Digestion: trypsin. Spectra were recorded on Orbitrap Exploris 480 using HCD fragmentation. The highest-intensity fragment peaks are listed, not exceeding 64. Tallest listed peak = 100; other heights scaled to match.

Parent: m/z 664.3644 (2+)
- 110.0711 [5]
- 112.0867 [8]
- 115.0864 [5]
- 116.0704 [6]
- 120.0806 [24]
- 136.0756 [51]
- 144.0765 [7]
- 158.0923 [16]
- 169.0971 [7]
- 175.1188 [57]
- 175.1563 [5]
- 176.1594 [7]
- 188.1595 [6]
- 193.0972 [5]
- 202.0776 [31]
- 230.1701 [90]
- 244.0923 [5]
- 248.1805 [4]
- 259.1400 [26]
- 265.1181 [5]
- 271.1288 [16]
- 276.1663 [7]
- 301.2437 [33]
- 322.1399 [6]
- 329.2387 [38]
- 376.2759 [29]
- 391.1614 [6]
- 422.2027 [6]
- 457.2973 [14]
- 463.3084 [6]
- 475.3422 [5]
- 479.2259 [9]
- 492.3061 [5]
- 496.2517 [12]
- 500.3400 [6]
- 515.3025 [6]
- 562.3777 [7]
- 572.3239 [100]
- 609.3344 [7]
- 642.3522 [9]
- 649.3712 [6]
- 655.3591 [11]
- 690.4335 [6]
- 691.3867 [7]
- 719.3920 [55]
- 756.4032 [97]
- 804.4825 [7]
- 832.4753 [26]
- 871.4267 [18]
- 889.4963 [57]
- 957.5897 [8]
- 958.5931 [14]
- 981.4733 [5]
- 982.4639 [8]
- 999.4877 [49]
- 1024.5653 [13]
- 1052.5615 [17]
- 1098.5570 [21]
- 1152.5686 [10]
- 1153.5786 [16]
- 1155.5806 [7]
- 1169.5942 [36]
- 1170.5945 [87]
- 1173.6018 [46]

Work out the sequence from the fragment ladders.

The precursor ion at m/z 664.3644 carries charge 2+, so its neutral mass is 1326.714 Da.

The y ions, taken from the C-terminus, build up from water plus a proton (19.018):
y1 175.1188: +156.1010 = R
y2 276.1663: +101.0475 = T
y4 496.2517: +220.0854 = a mass that would fit G + Y
y5 609.3344: +113.0827 = L/I
y6 756.4032: +147.0688 = F
y7 871.4267: +115.0235 = D
y8 999.4877: +128.0610 = Q
Intact peptide (MH+) less the final y ion: 328.23 = V with the terminal +229.16

Starting from a proton (1.007), the b series reads from the N-terminus:
b1 329.2387: +328.2314 = V with the terminal +229.16
b2 457.2973: +128.0586 = Q
b3 572.3239: +115.0266 = D
b4 719.3920: +147.0681 = F
b5 832.4753: +113.0833 = L/I
b6 889.4963: +57.0210 = G
b7 1052.5615: +163.0652 = Y
Step from the last b ion to MH+ less water: 257.15 = a mass that would fit R + T

The sequence assigned to this spectrum is (tmt)-VQDFIGYTR, and its computed mass is 1326.713 Da. Caveat: nothing in these steps tells L from I.

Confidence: 0.99
Fragment ions:
* 572.32 = b3
* 756.40 = y6
* 230.17 = intact tag
* 175.12 = y1
* 889.50 = b6
* 719.39 = b4
* 136.08 = imm(Y)
* 999.49 = y8
* 329.24 = b1
* 301.24 = a1
* 832.48 = b5
* 259.14 = y2-NH3
* 120.08 = imm(F)
* 871.43 = y7
* 1052.56 = b7
* 158.09 = y1-NH3
* 457.30 = b2
* 1024.57 = a7
* 496.25 = y4
* 655.36 = prec-H2O^2+
* 479.23 = y4-NH3
* 112.09 = imm(R-NH3)
* 982.46 = y8-NH3
* 609.33 = y5
* 276.17 = y2
* 804.48 = a5
* 391.16 = internal QDF
* 422.20 = y3-NH3
* 322.14 = internal GYT
* 981.47 = y8-H2O
* 265.12 = internal YT
* 244.09 = internal QD